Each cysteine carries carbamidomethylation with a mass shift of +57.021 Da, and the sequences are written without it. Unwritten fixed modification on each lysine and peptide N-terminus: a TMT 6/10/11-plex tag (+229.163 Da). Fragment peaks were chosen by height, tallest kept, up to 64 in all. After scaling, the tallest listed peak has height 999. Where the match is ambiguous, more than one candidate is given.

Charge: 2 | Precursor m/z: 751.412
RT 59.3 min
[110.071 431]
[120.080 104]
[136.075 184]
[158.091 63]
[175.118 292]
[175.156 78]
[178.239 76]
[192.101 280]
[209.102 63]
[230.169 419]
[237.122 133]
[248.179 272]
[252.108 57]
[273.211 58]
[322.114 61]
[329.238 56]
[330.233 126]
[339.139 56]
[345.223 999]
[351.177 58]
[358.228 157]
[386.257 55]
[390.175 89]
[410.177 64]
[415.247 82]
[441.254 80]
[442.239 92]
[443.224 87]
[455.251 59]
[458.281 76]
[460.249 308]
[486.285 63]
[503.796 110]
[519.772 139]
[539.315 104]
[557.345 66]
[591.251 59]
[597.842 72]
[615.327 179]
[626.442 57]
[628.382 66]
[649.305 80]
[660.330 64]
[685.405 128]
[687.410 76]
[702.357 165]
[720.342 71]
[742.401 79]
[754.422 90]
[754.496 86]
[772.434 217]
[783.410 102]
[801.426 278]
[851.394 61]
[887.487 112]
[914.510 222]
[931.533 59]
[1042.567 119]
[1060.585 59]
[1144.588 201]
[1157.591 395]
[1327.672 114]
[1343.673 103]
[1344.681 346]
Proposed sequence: QGAESVLQN(+0.98)GLR
How sure: 99%
Modified residues: deamidation on N9
Chemical formula: C60[13C]4H109N18[15N]O22
Theoretical neutral mass: 1500.8099 Da
Bonds covered: 10 of 11
Protein match: Solute carrier family 5 member 12 (SLC5A12, A0ABI7XJU8)
Protein positions: 580-591
Organism: Felis catus
Residues whose order the peaks leave open: G10-L11
Labelled peaks: 175.12 -> y(1), 345.22 -> y(3), 460.25 -> y(4), 887.49 -> y(8), 1144.59 -> y(11), 358.23 -> b(1), 415.25 -> b(2), 486.29 -> b(3), 615.33 -> b(4), 702.36 -> b(5), 801.43 -> b(6), 914.51 -> b(7), 1042.57 -> b(8), 1157.59 -> b(9), 158.09 -> y(1)-NH3, 442.24 -> y(4)-H2O, 443.22 -> y(4)-NH3, 783.41 -> b(6)-H2O, 330.23 -> a(1), 742.40 -> parent-H2O²⁺, 230.17 -> intact tag

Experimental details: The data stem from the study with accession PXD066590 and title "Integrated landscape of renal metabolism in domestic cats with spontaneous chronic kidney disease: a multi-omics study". The sample derives from Felis catus. Sample details: material: kidney cortex. The peptides come from proteins digested with trypsin. Measurements were performed with Orbitrap Fusion Lumos as the instrument.